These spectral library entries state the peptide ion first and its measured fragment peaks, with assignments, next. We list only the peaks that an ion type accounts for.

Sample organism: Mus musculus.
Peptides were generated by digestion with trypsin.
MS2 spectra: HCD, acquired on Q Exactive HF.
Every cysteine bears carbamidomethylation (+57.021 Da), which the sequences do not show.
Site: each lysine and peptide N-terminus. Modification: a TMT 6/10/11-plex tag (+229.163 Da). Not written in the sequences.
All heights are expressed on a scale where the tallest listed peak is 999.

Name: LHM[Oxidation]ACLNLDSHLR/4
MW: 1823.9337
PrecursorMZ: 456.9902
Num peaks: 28
133.043 423 Imm-C(cam)
158.092 191 y1-NH3
175.119 896 y1
200.139 109 int(LN-CO)
213.135 222 y3 2+
225.098 403 int(SH)
228.135 119 int(LN)
230.170 778 tag ion
232.075 117 int(AC)
240.660 309 b2 2+
256.651 120 y4 2+
271.176 123 y2-NH3
288.203 663 y2
314.178 333 b3 2+
315.259 409 a1
338.182 106 int(SHL)
340.125 121 int(DSH)
343.254 928 b1
349.696 177 b4 2+
425.261 286 y3
452.317 194 a2
480.313 999 b2
512.294 919 y4
563.352 152 b3-CH4SO
627.320 365 y5
627.349 108 b3
634.388 158 b4-CH4SO
854.446 173 y7
Estimated confidence: 99%

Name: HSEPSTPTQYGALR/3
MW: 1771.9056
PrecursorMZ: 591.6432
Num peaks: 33
136.076 124 Imm-Y
158.092 97 y1-NH3
171.113 189 int(TP-CO)
175.119 390 y1
181.097 150 int(TP-H2O)
199.108 141 int(TP)
227.103 95 int(EP)
230.114 88 int(TQ)
230.170 686 tag ion
271.176 123 y2-NH3
283.149 82 b3-H2O 2+
292.129 147 int(QY)
309.155 139 int(PTQ-H2O)
327.166 120 int(PTQ)
339.234 187 a1
367.228 578 b1
416.261 306 y4
436.250 142 b2-H2O
454.261 399 b2
555.309 287 a3
562.298 78 y5-NH3
565.293 171 b3-H2O
579.325 413 y5
583.304 999 b3
690.356 141 y6-NH3
707.383 292 y6
739.394 77 a5
749.378 113 b5-H2O
767.387 98 b5
808.431 384 y7
850.426 79 b6-H2O
887.474 83 y8-H2O
905.484 546 y8
Estimated confidence: 99%

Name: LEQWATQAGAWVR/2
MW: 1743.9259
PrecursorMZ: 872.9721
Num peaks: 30
158.092 76 y1-NH3
159.092 486 Imm-W
175.119 403 y1
230.114 49 int(TQ)
230.170 999 tag ion
257.161 97 y2-NH3
315.259 220 a1
343.254 237 b1
386.182 67 int(QWA)
443.240 66 y3-NH3
444.302 107 a2
460.267 62 y3
472.297 338 b2
572.362 85 a3
588.326 70 y5
600.356 283 b3
659.363 57 y6
758.441 58 a4
786.436 144 b4
787.427 49 y7
857.473 168 b5
888.469 80 y8
958.521 84 b6
959.505 148 y9
1086.580 61 b7
1145.586 119 y10
1214.638 87 b9
1273.643 118 y11
1285.677 48 b10
1402.687 102 y12
Estimated confidence: 99%

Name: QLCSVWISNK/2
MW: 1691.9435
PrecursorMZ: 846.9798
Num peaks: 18
159.092 55 Imm-W
230.170 999 tag ion
330.234 223 a1
358.228 370 b1
376.276 129 y1
443.318 55 a2
471.314 60 b2
577.351 207 y3
603.349 66 a3
631.343 145 b3
690.381 57 a4
690.435 109 y4
718.377 237 b4
789.449 147 a5
817.444 276 b5
876.516 64 y5
975.528 69 a6
1003.523 140 b6
Estimated confidence: 99%

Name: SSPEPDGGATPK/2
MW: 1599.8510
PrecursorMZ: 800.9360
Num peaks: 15
230.170 999 tag ion
289.208 92 a1
317.202 250 b1
376.239 121 a2
376.275 111 y1
386.223 64 b2-H2O
404.234 320 b2
473.328 982 y2
501.286 64 b3
602.333 255 a4
630.329 183 b4
759.456 98 y6
842.408 213 b6
956.454 82 b8
971.536 121 y8
Estimated confidence: 99%

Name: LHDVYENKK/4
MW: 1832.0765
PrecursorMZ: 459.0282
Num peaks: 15
136.076 592 Imm-Y
230.171 999 tag ion
240.660 427 b2 2+
253.093 89 int(HD)
298.174 456 b3 2+
315.259 322 a1
343.254 831 b1
376.275 234 y1
424.292 85 y3 2+
452.318 72 a2
480.313 320 b2
488.814 131 y4 2+
570.345 165 y5 2+
595.341 712 b3
694.409 91 b4
Estimated confidence: 99%